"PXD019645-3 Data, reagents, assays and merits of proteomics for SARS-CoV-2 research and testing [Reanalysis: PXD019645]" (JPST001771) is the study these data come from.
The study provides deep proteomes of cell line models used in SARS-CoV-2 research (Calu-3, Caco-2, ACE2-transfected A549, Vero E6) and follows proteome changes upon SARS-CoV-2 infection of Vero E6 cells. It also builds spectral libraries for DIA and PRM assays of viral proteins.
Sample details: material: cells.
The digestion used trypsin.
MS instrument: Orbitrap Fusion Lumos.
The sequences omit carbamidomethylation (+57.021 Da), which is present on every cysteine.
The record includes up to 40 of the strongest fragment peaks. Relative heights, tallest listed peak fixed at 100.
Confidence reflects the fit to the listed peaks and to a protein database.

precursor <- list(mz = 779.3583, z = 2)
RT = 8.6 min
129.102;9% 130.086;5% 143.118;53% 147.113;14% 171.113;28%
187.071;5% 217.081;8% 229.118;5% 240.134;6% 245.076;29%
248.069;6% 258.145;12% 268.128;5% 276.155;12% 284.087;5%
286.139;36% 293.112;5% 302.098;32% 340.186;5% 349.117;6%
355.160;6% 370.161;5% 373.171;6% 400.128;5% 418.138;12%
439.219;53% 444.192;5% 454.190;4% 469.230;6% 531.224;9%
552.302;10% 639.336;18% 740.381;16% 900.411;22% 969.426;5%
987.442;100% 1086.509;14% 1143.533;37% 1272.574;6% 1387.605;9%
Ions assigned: 147.11 -> y1 | 276.16 -> y2 | 439.22 -> y3 | 552.30 -> y4 | 639.34 -> y5 | 740.38 -> y6 | 900.41 -> y7 | 987.44 -> y8 | 1086.51 -> y9 | 1143.53 -> y10 | 1272.57 -> y11 | 1387.61 -> y12 | 171.11 -> b2 | 286.14 -> b3 | 129.10 -> y1-H2O | 130.09 -> y1-NH3 | 969.43 -> y8-H2O | 268.13 -> b3-H2O | 454.19 -> b5-H2O | 143.12 -> a2 | 258.15 -> a3 | 187.07 -> int. EG | 217.08 -> int. DE-CO | 229.12 -> int. LD | 245.08 -> int. DE | 248.07 -> int. SC | 284.09 -> int. DEG-H2O | 293.11 -> int. YE | 302.10 -> int. DEG | 349.12 -> int. SCT | 373.17 -> int. EGVS
What it could be:
1) GLDEGVSCTSIYEK (confident)
Modifications: only the fixed ones | Elemental formula: C65H104N16O26S | Calculated monoisotopic mass: 1556.7028 Da | Share of listed intensity explained: 91% | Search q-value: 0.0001 | Precursor neutral mass: 1556.702 Da | Order not shown by the fragments: G1-L2